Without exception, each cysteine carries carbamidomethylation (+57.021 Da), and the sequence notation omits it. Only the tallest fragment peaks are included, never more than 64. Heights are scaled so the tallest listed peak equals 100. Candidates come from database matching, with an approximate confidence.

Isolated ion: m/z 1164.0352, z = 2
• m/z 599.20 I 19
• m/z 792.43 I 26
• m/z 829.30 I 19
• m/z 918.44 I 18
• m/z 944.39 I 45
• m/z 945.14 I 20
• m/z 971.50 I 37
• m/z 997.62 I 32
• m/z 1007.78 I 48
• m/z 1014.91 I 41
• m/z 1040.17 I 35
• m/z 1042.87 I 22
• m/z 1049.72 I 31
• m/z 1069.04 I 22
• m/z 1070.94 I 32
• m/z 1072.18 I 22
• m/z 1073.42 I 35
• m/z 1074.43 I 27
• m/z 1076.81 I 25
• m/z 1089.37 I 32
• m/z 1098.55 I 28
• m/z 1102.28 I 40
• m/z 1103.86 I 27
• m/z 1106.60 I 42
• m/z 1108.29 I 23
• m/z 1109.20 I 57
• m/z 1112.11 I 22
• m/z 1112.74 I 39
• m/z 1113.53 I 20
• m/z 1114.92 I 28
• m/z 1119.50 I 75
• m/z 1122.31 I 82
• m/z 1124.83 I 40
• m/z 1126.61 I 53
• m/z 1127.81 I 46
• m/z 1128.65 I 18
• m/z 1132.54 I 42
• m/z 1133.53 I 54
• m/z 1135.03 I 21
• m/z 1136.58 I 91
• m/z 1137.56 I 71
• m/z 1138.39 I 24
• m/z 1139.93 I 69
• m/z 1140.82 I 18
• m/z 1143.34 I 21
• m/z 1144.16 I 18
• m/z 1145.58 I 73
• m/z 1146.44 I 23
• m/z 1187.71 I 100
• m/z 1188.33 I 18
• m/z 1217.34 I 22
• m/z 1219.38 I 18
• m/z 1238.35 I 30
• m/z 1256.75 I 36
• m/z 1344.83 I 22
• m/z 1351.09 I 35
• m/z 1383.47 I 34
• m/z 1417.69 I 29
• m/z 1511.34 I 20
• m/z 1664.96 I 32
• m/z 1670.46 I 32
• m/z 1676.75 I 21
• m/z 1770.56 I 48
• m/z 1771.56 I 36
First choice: ILAQMTGTEYM(ox)QDPDEEALR (90%)
Formula: C97H155N25O37S2
Calculated mass: 2326.0457 Da
Bonds covered: 4 of 19
Residues the ladder does not order: I1-M5, T6-Y10, M11-Q12, P14-R20
Fragment annotation: 829.30 -> y7+; 944.39 -> y8+; 1219.38 -> y10+; 1770.56 -> y15+; 1108.29 -> b10+; 1383.47 -> b12+; 599.20 -> y5-H2O+; 1098.55 -> y19-H2O++; 1771.56 -> y15+ 13C

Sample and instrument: Protein digestion was performed with trypsin. Fragmentation method: CID. MS2 resolution: low (0.5 m/z tolerance).